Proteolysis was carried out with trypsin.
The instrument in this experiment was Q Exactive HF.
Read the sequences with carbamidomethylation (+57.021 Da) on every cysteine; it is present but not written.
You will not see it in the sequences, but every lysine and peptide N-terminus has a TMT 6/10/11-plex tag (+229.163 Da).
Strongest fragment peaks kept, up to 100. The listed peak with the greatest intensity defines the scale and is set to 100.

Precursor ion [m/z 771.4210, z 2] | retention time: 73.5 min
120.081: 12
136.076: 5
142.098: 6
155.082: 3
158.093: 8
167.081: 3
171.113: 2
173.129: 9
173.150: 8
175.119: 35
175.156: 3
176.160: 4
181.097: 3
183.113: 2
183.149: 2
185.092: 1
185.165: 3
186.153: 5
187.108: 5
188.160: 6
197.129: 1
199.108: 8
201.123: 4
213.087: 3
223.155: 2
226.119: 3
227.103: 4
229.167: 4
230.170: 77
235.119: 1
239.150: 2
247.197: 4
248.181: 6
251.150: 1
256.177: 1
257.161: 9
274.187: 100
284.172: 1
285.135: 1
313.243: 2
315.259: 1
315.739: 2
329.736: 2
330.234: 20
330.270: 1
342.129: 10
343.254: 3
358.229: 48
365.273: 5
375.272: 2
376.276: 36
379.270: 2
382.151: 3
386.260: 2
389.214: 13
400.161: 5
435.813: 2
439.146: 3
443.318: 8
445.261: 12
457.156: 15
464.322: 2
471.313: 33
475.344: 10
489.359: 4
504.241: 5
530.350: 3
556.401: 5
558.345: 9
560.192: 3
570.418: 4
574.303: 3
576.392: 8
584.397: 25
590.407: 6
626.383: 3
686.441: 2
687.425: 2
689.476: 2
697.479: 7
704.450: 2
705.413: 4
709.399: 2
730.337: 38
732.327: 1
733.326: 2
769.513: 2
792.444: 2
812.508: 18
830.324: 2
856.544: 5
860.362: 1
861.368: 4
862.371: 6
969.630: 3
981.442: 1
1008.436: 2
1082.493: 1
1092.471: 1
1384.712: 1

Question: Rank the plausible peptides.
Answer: QLLIDPEDDVR
Reliability: near certain
Competing matches: none

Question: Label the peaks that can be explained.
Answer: y1 = 175.12, y2 = 274.19, y3 = 389.21, y4 = 504.24, y6 = 730.34, b1 = 358.23, b2 = 471.31, b3 = 584.40, b4 = 697.48, b5 = 812.51, y1-NH3 = 158.09, y2-H2O = 256.18, y2-NH3 = 257.16, a1 = 330.23, a2 = 443.32, a3 = 556.40, int. DP-CO = 185.09, int. PE-CO = 199.11, int. DP = 213.09, int. PE = 227.10, int. DPE = 342.13, int. DPED = 457.16, tag ion = 230.17